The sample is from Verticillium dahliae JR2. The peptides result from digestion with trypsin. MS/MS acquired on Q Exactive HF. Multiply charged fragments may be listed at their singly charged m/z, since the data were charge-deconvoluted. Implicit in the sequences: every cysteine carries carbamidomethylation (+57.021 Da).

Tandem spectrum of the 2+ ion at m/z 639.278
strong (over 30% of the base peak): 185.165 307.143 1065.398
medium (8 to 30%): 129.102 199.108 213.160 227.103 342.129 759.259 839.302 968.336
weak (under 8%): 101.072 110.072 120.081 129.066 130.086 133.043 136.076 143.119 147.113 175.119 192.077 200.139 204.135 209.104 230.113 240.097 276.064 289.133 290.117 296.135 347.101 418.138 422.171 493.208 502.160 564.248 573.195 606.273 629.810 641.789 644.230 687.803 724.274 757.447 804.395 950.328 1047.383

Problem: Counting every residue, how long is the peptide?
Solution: 11 residues.

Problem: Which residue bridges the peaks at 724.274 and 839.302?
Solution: The gap amounts to 115.028; the matching residue is aspartate (D) at residue mass 115.027.

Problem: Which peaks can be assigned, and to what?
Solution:
| m/z | ion |
|---|---|
| 147.113 | y(1)+ +K |
| 307.143 | y(2)+ +C |
| 422.171 | y(3)+ +D |
| 493.208 | y(4)+ +A |
| 564.248 | y(5)+ +A |
| 724.274 | y(6)+ +C |
| 839.302 | y(7)+ +D |
| 968.336 | y(8)+ +E |
| 1065.398 | y(9)+ +P |
| 213.160 | b(2)+ +LV |
| 129.102 | y(1)-H2O+ |
| 130.086 | y(1)-NH3+ |
| 289.133 | y(2)-H2O+ |
| 290.117 | y(2)-NH3+ |
| 950.328 | y(8)-H2O+ |
| 1047.383 | y(9)-H2O+ |
| 185.165 | a(2)+ |
| 199.108 | int(PE-CO) |
| 227.103 | int(PE) |
| 276.064 | int(DC) |
| 342.129 | int(PED) |
| 347.101 | int(DCA) |
| 418.138 | int(DCAA) |
| 502.160 | int(PEDC) |
| 573.195 | int(PEDCA) |
| 644.230 | int(PEDCAA) |
| 133.043 | immonium C(cam) |

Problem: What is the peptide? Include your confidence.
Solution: LVPEDCAADCK (high, 99%)

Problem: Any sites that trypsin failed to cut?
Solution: None.

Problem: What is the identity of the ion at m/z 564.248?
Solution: Assignment for m/z 564.248: y(5)+, i.e. the last 5 residues (AADCK), charge 1+.